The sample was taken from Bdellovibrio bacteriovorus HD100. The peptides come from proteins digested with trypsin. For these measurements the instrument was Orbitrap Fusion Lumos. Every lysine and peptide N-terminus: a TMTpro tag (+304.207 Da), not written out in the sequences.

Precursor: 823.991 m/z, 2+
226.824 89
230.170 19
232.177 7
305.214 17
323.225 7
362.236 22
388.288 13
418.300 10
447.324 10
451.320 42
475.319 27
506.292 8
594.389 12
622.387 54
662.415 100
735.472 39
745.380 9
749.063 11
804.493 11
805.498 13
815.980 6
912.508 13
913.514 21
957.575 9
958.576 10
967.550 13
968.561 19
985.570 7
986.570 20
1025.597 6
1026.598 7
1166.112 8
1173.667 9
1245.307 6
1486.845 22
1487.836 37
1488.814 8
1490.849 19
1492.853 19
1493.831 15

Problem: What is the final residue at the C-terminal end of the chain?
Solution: Lysine, symbol K.

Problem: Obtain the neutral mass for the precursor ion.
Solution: 1645.967 Da; that is (m/z − 1.00728) times 2.

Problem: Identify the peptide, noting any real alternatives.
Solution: GLFISYPNK
Certainty: almost certain, 99%

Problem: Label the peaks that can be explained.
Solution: y3 (662.415); b3 (622.387); y1 (451.320); b4 (735.472); b2 (475.319); b1 (362.236); intact tag (305.214); y5 (912.508); b6-H2O (967.550); a3 (594.389); b5-H2O (804.493); a6+i (958.576); a2 (447.324); a6 (957.575); b6 (985.570); y6+i (1026.598); y6 (1025.597)

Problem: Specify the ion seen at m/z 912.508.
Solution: The signal at m/z 912.508 is annotated y5: the last 5 residues (SYPNK), charge 1+.

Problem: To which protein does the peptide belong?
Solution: NAD-dependent malic enzyme (maeA, Q6MJE4), residues 124 to 132.

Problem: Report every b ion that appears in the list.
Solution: b1, b2, b3, b4 and b6.